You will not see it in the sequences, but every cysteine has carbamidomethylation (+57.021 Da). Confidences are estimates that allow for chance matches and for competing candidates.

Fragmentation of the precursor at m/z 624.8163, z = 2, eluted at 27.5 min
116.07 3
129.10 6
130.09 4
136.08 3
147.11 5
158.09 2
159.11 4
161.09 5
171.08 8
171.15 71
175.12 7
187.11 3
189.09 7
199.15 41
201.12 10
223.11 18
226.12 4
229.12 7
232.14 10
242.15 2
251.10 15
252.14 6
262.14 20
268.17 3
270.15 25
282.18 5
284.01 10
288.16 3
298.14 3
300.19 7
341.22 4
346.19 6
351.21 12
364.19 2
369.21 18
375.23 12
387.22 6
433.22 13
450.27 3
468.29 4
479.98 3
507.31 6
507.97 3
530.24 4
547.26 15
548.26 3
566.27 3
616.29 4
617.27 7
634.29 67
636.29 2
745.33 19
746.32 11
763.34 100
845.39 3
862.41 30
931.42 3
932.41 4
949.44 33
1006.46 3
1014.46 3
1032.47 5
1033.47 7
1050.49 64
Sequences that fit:
#1 VVTSVESNSNGR (0.99)
Modified residues: none
Molecular formula: C49H85N17O21
Precursor error: +6.0 ppm
Explained intensity: 79%
Bonds covered: 10 of 11
From protein: Pleckstrin (PLEK, P08567)
Protein positions: 296-307
Measured neutral mass: 1247.618 Da
Order not shown by the fragments: none
Annotated peaks:
175.12  y1
232.14  y2
346.19  y3
433.22  y4
547.26  y5
634.29  y6
763.34  y7
862.41  y8
949.44  y9
1050.49  y10
199.15  b2
300.19  b3
387.22  b4
158.09  y1-NH3
530.24  y5-NH3
616.29  y6-H2O
617.27  y6-NH3
745.33  y7-H2O
746.32  y7-NH3
845.39  y8-NH3
931.42  y9-H2O
932.41  y9-NH3
1032.47  y10-H2O
566.27  y11-H2O++
282.18  b3-H2O
369.21  b4-H2O
468.29  b5-H2O
171.15  a2
159.11  int. SV-CO
161.09  int. TS-CO
171.08  int. TS-H2O
187.11  int. SV
189.09  int. TS
201.12  int. VT
229.12  int. VE
270.15  int. VTS-H2O
288.16  int. VTS

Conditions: This one is from Homo sapiens. How were the ions fragmented? By HCD.